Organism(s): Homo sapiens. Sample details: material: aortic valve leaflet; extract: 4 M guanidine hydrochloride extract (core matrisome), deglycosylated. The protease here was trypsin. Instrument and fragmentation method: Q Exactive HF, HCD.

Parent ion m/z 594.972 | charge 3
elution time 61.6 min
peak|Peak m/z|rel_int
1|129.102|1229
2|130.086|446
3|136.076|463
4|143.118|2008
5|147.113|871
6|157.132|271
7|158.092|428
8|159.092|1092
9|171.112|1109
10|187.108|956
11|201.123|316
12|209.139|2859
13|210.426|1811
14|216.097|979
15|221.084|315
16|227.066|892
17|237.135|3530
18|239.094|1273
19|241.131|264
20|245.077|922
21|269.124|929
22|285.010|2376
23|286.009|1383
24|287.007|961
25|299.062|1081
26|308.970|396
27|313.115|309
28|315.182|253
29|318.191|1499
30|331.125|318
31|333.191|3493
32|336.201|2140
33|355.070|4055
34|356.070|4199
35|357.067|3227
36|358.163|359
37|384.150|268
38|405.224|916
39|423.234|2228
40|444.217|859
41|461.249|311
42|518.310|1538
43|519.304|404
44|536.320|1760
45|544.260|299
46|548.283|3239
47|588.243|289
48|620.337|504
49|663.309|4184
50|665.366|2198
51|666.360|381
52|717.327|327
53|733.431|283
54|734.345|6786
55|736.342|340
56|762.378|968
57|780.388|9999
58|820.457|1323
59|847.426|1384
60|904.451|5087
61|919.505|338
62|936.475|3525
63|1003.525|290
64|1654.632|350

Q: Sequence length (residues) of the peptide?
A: It has 16 residues.

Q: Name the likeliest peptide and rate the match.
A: HVVSLEDVGLADSQWK
Posterior probability: 99%
Runners-up: none

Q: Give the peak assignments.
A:
147.113	y1
333.191	y2
461.249	y3
548.283	y4
663.309	y5
734.345	y6
847.426	y7
904.451	y8
1003.525	y9
237.135	b2
336.201	b3
423.234	b4
536.320	b5
665.366	b6
780.388	b7
936.475	b9
129.102	y1-H2O
130.086	y1-NH3
315.182	y2-H2O
444.217	y3-NH3
717.327	y6-NH3
318.191	b3-H2O
405.224	b4-H2O
518.310	b5-H2O
762.378	b7-H2O
209.139	a2
143.118	int. GL-CO
171.112	int. GL
187.108	int. VS
201.123	int. SL
216.097	int. SQ
227.066	int. ED-H2O
245.077	int. ED
313.115	int. DSQ-H2O
331.125	int. DSQ
358.163	int. LED
159.092	imm(W)

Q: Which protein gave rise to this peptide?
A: Thrombospondin-2 (THBS2, P35442), residues 135 to 150.